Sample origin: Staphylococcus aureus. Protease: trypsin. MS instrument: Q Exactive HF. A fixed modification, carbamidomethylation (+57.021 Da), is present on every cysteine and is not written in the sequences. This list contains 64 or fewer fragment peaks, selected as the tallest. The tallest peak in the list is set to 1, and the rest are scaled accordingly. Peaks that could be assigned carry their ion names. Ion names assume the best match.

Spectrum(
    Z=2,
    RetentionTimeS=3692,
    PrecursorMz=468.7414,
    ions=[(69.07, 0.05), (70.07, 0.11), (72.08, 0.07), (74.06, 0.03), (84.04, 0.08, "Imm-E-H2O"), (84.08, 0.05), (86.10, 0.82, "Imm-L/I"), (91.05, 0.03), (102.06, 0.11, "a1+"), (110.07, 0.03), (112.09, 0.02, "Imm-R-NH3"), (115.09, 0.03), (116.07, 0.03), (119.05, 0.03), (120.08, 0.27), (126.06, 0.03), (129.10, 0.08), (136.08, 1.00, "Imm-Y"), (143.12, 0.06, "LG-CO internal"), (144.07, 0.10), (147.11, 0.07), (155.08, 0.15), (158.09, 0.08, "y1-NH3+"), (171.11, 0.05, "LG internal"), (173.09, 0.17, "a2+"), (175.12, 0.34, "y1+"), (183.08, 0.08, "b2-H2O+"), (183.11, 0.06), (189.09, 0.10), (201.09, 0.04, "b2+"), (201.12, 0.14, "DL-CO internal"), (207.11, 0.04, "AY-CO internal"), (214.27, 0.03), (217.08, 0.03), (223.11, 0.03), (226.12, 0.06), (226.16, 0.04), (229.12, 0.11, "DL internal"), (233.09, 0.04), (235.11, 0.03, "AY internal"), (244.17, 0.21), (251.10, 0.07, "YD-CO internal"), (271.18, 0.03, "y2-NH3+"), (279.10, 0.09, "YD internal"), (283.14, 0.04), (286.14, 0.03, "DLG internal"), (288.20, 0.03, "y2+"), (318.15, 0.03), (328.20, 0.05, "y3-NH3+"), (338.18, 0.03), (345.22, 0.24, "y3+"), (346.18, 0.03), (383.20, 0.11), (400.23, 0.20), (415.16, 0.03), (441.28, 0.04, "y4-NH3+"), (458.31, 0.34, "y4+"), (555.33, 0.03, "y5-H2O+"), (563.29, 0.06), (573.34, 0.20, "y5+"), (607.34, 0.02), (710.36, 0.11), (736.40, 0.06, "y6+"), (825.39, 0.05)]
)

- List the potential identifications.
  EAYDLGIR (confidence 99%)

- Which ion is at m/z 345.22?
  Assignment for m/z 345.22: y3+, i.e. the last 3 residues (GIR), charge 1+.